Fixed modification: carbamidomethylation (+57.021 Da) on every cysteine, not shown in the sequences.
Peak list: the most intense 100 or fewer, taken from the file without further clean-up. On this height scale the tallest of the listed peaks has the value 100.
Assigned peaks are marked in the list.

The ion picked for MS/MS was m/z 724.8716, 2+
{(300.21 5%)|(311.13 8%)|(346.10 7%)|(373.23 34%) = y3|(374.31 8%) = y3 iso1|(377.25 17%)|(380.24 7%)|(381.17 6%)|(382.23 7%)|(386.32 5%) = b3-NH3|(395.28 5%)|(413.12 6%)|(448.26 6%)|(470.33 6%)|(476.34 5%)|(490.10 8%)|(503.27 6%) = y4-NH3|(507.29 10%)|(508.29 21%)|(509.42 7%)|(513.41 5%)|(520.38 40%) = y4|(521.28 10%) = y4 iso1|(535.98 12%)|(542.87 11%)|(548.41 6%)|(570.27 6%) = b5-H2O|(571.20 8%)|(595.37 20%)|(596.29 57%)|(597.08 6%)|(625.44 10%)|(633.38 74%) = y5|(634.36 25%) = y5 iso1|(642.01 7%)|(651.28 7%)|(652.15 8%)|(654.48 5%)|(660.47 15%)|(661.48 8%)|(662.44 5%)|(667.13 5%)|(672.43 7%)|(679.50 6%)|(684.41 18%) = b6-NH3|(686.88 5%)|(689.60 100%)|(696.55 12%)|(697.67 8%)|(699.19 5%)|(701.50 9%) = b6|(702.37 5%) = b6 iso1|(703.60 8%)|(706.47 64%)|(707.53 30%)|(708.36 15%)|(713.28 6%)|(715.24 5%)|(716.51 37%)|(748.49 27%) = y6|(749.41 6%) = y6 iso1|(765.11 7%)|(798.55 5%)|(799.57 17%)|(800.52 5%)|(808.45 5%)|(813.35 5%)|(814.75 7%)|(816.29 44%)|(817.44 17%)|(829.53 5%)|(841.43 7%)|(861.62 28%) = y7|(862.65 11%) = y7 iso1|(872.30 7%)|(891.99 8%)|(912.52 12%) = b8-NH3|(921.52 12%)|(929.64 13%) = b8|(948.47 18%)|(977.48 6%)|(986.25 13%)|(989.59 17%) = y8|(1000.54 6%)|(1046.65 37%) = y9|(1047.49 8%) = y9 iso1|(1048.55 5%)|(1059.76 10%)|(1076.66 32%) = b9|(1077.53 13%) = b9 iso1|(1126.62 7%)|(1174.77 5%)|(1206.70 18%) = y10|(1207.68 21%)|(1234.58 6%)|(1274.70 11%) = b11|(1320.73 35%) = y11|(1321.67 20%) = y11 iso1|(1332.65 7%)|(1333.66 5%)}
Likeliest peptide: KNCGQLDIFPTR
Match probability: 99%
Monoisotopic mass: 1447.7242 Da | Error: +3.1 ppm | Explained intensity: 37% | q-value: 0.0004 | Measured neutral mass: 1447.729 Da

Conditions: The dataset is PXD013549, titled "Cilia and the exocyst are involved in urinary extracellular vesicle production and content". Taxonomy: Canis lupus familiaris. Digestion enzyme: trypsin. Note that the instrument was LTQ Orbitrap Elite. Fragments were measured at unit resolution, so match them within 0.5 m/z.